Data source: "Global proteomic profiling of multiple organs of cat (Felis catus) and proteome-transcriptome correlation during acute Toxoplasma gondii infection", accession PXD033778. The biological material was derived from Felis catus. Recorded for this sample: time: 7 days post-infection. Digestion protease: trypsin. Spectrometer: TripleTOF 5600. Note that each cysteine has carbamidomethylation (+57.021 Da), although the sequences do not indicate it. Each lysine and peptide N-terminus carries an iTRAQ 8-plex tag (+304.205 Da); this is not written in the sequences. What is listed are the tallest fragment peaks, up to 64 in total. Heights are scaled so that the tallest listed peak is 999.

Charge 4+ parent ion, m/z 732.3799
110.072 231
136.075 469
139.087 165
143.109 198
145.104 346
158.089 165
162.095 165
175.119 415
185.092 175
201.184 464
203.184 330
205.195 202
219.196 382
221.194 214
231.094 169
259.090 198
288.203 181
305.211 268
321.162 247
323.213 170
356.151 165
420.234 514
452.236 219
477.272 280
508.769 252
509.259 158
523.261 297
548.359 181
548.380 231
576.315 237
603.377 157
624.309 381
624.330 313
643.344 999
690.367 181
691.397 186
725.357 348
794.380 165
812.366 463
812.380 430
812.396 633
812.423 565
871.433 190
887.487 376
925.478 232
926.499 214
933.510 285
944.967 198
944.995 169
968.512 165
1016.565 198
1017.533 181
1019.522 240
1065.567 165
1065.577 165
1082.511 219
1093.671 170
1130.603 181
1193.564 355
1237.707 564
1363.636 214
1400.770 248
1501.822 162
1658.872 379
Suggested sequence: DGVNKDYEETELISTTANYR
Certainty: 0.99
Calculated mass: 2925.4817 Da
Mass error: +3.0 ppm
Explained intensity: 32%
Bond coverage: 12 of 19
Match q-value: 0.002
Protein match: IK cytokine (IK, A0ABI8AAY7)
Organism: Felis catus
Labelled peaks:
110.072 231 ?
136.075 469 imm Y
139.087 165 ?
143.109 198 ?
145.104 346 ?
158.089 165 ?
162.095 165 ?
175.119 415 y1
185.092 175 ?
201.184 464 ?
203.184 330 ?
205.195 202 ?
219.196 382 ?
221.194 214 ?
231.094 169 ?
259.090 198 ?
288.203 181 ?
305.211 268 cleaved tag
321.162 247 y2-17
323.213 170 ?
356.151 165 ?
420.234 514 b1
452.236 219 ?
477.272 280 ?
508.769 252 ?
509.259 158 ?
523.261 297 y4
548.359 181 ?
548.380 231 ?
576.315 237 ?
603.377 157 ?
624.309 381 y5
624.330 313 ?
643.344 999 ?
690.367 181 b4
691.397 186 ?
725.357 348 y6
794.380 165 y7-18
812.366 463 ?
812.380 430 ?
812.396 633 y7
812.423 565 ?
871.433 190 b10-18^2
887.487 376 ?
925.478 232 y8
926.499 214 ?
933.510 285 ?
944.967 198 b11^2
944.995 169 ?
968.512 165 ?
1016.565 198 ?
1017.533 181 ?
1019.522 240 ?
1065.567 165 ?
1065.577 165 ?
1082.511 219 ?
1093.671 170 ?
1130.603 181 ?
1193.564 355 ?
1237.707 564 b6
1363.636 214 ?
1400.770 248 b7
1501.822 162 ?
1658.872 379 b9